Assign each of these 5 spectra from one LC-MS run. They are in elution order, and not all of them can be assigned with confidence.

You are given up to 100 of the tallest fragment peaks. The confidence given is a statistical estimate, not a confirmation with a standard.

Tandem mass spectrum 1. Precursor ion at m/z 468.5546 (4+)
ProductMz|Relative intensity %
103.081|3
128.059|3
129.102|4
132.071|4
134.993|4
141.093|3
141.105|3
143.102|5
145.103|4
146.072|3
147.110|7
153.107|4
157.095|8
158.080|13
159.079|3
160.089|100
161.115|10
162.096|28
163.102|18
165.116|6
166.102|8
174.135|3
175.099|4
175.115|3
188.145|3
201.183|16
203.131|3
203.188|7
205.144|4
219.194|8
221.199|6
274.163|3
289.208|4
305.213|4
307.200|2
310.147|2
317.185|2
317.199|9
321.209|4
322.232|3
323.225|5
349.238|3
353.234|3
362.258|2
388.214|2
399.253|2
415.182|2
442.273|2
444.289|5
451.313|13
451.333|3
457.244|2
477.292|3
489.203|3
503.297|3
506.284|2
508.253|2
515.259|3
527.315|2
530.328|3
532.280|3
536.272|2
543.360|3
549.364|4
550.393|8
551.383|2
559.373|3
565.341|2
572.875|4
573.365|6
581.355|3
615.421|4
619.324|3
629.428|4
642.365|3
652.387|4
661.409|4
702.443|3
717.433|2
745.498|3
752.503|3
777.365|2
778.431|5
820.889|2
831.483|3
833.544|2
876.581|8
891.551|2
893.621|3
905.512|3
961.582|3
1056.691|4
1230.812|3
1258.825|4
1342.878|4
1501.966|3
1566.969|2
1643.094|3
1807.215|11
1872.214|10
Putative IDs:
* [iTRAQ8plex]-K[iTRAQ8plex]RIWEVK[iTRAQ8plex] (30%)
Assigned peaks:
451.313	y_1+
876.581	b_2-NH3+
550.393	y_2+
661.409	b_5++
305.213	tag ion
961.582	y_5-NH3+
702.443	b_6-NH3++
893.621	b_2+

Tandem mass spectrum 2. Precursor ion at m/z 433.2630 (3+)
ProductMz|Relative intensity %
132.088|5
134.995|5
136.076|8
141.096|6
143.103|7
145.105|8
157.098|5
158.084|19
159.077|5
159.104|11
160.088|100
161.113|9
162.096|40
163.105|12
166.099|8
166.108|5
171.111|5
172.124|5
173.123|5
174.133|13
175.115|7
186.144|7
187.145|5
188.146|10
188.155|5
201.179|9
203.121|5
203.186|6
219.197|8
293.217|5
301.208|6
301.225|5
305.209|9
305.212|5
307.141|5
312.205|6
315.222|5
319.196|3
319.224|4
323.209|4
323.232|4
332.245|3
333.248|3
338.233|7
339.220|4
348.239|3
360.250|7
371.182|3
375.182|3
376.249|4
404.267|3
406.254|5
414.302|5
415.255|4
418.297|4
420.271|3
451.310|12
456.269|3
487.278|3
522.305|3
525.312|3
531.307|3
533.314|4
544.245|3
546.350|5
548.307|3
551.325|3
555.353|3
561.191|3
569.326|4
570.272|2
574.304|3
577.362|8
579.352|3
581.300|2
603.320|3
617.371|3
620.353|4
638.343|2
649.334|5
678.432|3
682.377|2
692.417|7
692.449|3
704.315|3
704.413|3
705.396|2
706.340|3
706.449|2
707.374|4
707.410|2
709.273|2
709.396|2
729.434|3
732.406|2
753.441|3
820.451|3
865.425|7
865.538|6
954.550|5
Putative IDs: unidentified

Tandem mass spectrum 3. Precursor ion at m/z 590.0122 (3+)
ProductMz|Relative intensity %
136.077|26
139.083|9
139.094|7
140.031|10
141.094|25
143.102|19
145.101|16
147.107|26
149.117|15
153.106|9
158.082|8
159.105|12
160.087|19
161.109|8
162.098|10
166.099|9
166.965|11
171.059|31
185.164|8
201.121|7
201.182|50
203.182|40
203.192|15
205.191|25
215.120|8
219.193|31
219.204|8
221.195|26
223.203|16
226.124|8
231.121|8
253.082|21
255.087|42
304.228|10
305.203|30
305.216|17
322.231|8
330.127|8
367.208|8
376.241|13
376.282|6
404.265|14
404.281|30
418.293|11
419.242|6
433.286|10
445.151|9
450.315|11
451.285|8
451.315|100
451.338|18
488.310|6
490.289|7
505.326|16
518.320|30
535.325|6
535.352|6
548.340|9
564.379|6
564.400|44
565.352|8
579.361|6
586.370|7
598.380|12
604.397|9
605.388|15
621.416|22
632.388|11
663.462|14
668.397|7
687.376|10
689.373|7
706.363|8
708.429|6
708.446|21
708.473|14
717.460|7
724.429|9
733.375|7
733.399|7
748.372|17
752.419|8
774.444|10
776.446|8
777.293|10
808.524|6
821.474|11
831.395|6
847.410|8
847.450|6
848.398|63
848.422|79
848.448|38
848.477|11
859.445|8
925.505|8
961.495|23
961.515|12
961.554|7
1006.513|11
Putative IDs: no peptide assigned

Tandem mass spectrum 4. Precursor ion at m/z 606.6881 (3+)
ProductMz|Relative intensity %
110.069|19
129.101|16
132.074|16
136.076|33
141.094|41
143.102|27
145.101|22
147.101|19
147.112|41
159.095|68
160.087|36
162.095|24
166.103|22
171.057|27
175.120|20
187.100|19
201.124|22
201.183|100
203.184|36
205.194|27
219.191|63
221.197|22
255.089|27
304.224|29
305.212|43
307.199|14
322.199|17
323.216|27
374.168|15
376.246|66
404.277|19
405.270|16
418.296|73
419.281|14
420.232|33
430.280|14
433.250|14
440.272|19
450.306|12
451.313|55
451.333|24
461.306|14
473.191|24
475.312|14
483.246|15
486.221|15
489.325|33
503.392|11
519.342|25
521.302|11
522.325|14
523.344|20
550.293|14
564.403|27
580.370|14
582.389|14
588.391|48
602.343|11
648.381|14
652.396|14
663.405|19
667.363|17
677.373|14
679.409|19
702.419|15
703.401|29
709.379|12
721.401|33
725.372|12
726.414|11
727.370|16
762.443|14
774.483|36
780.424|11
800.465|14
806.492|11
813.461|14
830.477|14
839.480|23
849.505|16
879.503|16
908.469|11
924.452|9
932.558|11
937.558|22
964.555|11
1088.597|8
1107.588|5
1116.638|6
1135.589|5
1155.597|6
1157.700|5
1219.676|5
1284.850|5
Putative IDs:
* [iTRAQ8plex]-ALVWYESTLK[iTRAQ8plex] (75%)
Assigned peaks:
159.095	W immonium
376.246	b_1+
451.313	y_1+
588.391	b_3+
774.483	b_4+
136.076	Y immonium
489.325	b_2+
564.403	y_2+
937.558	b_5+
1135.589	b_7-H2O+

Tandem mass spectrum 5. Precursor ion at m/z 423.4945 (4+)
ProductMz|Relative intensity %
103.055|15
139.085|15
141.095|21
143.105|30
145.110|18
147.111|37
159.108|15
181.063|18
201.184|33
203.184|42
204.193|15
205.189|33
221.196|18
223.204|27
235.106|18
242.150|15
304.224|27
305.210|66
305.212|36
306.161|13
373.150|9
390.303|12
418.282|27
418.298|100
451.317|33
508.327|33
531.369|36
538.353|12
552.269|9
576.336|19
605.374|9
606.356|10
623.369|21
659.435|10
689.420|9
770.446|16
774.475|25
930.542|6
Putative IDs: none found

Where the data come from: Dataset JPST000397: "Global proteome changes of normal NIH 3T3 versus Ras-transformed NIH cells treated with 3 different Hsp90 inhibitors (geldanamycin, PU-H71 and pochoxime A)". The sample derives from Mus musculus. An isogenic pair of normal and Ras-transformed NIH-3T3 mouse fibroblasts was used to test how three chemically different Hsp90 inhibitors (geldanamycin, PU-H71, pochoxime A) change the proteome, and whether transformed cells are more sensitive. Cells were treated at IC25 doses or with DMSO for 24 h, and the eight conditions were multiplexed with iTRAQ 8-plex in three biological experiments, each fractionated before LC-MS/MS. The sample: material: cultured fibroblast cells; time: 24 h treatment; medium: DMEM with 10% fetal bovine serum; mixed in run: normal NIH-3T3 and Ras-transformed NIH-3T3 cells treated with vehicle (DMSO), geldanamycin, PU-H71 or pochoxime A. Protein digestion was performed with trypsin. The mass spectrometer used for acquisition was TripleTOF 5600.